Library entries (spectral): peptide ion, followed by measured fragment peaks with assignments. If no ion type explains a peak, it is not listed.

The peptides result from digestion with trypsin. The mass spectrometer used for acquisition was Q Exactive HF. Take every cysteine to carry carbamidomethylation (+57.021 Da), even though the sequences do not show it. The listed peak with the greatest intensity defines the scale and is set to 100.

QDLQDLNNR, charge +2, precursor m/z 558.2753
175.120/50 y1
216.099/22 a2
226.083/39 b2-H2O
227.065/19 b2-NH3
244.093/45 b2
340.154/19 b3-NH3
357.177/22 b3
386.177/16 y3-NH3
403.205/29 y3
516.289/67 y4
549.270/48 p-H2O++
549.773/48 p-H2O++ isotope
582.249/18 b5-H2O
631.317/100 y5
742.351/48 y6-NH3
759.378/94 y6
872.464/52 y7
987.492/34 y8
Probability: 0.99